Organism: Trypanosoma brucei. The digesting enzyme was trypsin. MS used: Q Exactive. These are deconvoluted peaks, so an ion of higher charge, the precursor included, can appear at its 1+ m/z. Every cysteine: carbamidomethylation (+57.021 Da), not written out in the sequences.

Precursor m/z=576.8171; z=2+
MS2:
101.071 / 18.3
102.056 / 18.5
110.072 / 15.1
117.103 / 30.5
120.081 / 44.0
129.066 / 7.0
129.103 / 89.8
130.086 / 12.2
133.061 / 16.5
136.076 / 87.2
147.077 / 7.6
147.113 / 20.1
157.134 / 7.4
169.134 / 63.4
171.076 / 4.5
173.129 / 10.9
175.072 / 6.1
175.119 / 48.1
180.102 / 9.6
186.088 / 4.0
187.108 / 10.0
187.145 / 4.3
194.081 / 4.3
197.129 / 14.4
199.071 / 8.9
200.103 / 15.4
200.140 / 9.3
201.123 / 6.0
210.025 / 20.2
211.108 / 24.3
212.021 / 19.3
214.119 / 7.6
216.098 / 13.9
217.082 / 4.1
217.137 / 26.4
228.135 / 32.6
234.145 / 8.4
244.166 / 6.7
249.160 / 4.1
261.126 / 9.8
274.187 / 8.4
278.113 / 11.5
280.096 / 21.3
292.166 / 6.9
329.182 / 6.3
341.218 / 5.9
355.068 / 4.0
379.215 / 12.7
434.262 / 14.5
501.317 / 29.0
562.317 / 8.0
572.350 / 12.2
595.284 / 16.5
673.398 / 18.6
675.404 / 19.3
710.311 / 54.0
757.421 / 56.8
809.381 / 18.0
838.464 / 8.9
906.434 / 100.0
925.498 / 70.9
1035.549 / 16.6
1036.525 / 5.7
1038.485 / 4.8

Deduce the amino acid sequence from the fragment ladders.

With m/z 576.8171 and charge 2+, the precursor has a neutral mass of 1151.620 Da.

y fragments, read from the C-terminus, starting with one water and one proton (19.018):
y1 147.113: +128.095 = K
y2 234.145: +87.032 = S
y4 434.262: +200.117 = a gap that could be L/I + S, or T + V
y5 562.317: +128.055 = Q
y6 675.404: +113.087 = L/I
y7 838.464: +163.060 = Y
y8 925.498: +87.034 = S
Delta mass, final y ion to intact peptide (MH+): 227.13 = a gap that could be A + R, or L/I + N, or Q + V

Reading, N- to C-terminus: (227.13 Da)SYLQ(200.117 Da)SK (unresolved stretches are given as masses). Read L as L or I.

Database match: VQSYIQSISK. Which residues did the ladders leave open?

227.13 = VQ (calculated 227.127)
200.117 = SI (calculated 200.116)
Peptide mass: 1151.619 Da (calculated).

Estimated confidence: very strong, 99%
Labelled peaks: 101.071 -> Q immonium; 129.103 -> y1-H2O; 130.086 -> y1-NH3; 136.076 -> Y immonium; 147.113 -> y1; 200.140 -> a2; 211.108 -> b2-NH3; 228.135 -> b2; 234.145 -> y2; 329.182 -> internal-IQS; 434.262 -> y4; 562.317 -> y5; 675.404 -> y6; 838.464 -> y7; 925.498 -> y8; 1035.549 -> y9-H2O; 1036.525 -> y9-NH3